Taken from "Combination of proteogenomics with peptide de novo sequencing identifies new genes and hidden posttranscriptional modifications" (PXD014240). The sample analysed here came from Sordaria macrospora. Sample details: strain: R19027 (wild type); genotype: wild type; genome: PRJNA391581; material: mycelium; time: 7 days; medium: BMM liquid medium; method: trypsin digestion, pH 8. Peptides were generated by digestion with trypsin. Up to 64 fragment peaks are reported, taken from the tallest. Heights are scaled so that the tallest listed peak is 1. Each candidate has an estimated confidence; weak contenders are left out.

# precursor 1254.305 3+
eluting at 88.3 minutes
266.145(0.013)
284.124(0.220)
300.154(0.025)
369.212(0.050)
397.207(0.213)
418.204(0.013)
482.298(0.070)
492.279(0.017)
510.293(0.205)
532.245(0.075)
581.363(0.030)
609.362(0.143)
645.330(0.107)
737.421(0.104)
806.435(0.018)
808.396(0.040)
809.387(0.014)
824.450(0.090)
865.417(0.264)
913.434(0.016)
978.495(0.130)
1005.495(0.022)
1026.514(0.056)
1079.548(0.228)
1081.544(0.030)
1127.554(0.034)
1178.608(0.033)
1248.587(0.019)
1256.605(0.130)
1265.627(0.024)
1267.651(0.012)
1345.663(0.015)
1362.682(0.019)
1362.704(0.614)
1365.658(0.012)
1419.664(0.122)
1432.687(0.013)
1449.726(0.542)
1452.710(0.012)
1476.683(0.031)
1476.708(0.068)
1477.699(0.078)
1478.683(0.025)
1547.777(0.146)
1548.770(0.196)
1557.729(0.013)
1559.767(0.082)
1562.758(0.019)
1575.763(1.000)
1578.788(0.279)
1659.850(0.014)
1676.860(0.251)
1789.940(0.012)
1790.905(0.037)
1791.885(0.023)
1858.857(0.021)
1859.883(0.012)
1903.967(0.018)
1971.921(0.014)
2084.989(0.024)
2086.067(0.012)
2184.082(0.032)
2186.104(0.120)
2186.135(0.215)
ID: VIDQDGREITEYGVPGELLVQSPSVTLGYLNNER (secure, 99%)
PTMs: none | Chemical formula: C164H262N44O57 | Calculated mass: 3759.8955 Da | Protein: Phenylacetyl-CoA ligase (SMACR_01356, A0A8S8ZUW7) | Protein positions: 388-421 | Precursor neutral mass: 3759.893 Da | Residues the ladder does not order: V1-E8, P15-E17, N32-R34
Assigned peaks: 1575.76 b14, 1362.70 y12, 1449.73 y13, 865.42 y7, 1676.86 y15, 1079.55 y9, 284.12 int. PGE, 2186.14 y20, 397.21 int. PGEL, 510.29 int. PGELL, 609.36 int. PGELLV, 978.50 y8, 1256.61 b11, 1419.66 b12, 645.33 y5, 1559.77 y14-H2O, 1477.70 b13 M+1, 532.25 y4, 1476.71 b13, 1026.51 b9, 808.40 y6, 1127.55 b10, 1178.61 y10, 2184.08 b20, 300.15 int. GEL, 1265.63 y11, 1858.86 b17, 913.43 b8, 1345.66 y12-NH3, 1659.85 y15-NH3, 1432.69 y13-NH3, 418.20 y3, 1557.73 b14-H2O, 1789.94 y16